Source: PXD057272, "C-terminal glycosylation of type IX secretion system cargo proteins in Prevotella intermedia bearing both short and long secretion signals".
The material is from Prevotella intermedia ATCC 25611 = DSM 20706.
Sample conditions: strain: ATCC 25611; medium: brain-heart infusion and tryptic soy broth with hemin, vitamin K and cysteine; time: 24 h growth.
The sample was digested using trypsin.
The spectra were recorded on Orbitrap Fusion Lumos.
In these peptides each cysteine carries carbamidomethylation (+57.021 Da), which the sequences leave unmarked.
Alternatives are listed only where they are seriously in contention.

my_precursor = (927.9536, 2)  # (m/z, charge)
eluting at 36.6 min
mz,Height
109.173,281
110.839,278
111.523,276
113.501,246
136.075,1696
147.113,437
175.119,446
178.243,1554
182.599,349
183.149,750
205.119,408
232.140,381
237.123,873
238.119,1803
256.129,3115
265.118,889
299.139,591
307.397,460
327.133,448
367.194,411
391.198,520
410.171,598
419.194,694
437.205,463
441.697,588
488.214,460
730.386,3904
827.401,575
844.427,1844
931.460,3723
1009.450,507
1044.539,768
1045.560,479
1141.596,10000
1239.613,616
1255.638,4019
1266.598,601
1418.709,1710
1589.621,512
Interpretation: ATTYYNPISNPSNSIGR (uncertain, 50%); or ATTYYNPISNPSNSLGR (uncertain, 50%)
These differ only by I and L, which have the same mass.
Matched peaks (first sequence): [(136.075, "imm Y"), (175.119, "y1"), (232.140, "y2"), (237.123, "TY-CO internal"), (256.129, "b3-H2O"), (265.118, "TY internal"), (299.139, "YY-CO internal"), (327.133, "YY internal"), (419.194, "b4-H2O"), (437.205, "b4"), (730.386, "y7"), (827.401, "y8-NH3"), (844.427, "y8"), (931.460, "y9"), (1044.539, "y10"), (1141.596, "y11"), (1255.638, "y12"), (1418.709, "y13")]